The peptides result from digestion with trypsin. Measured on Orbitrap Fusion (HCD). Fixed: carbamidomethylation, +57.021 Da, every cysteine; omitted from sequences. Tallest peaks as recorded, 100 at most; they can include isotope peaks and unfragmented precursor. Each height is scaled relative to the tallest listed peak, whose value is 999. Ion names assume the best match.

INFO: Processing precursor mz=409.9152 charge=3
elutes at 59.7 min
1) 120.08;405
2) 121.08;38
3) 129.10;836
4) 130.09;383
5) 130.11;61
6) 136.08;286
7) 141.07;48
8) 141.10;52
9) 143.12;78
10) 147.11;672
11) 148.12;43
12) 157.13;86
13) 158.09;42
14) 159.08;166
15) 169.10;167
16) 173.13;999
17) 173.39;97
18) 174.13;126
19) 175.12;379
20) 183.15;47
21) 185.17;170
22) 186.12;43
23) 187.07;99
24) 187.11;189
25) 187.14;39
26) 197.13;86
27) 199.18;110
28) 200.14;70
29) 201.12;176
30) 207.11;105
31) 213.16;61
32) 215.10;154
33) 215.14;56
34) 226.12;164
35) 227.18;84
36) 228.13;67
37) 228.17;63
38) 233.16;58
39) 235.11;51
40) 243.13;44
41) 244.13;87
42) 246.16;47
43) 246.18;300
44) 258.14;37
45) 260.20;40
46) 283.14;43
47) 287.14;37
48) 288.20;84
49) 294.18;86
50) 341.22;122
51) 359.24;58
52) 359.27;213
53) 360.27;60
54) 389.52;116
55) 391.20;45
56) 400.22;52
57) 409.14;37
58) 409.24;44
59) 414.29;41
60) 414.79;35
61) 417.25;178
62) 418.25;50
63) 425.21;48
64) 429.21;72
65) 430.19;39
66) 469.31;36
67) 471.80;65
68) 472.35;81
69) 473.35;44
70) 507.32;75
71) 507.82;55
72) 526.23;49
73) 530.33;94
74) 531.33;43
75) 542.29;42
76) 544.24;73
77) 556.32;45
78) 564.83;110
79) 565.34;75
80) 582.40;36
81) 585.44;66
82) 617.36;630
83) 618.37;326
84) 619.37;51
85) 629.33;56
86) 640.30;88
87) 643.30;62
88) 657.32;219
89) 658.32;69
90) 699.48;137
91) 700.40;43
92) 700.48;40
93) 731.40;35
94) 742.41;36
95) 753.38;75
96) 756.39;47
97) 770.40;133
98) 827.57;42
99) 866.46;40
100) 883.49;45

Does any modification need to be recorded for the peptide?
None.

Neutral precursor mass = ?
1226.724 Da; that is (m/z − 1.00728) times 3.

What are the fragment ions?
147.11: y1 +K, 246.18: y2 +V, 359.27: y3 +L, 472.35: y4 +I, 585.44: y5 +L, 699.48: y6 +N, 827.57: y7 +K, 414.29: y7++, 471.80: y8++ +D, 507.32: y9++ +A, 564.83: y10++ +D, 215.10: b2 +VD, 643.30: b6, 756.39: b7 +L, 129.10: y1-H2O, 130.09: y1-NH3, 228.17: y2-H2O, 556.32: y10-NH3++, 187.11: a2, 258.14: a3, 341.22: internal NLI, 429.21: internal ADKN, 430.19: internal DADK, 469.31: internal KNLI, 130.11: y1-H2O M+1, 148.12: y1 M+1, 360.27: y3 M+1, 414.79: y7++ M+1, 473.35: y4 M+1, 507.82: y9++ M+1, 565.34: y10++ M+1, 700.48: y6 M+1

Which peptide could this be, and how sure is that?
VDADKNLILVK
Confidence in the match: 99%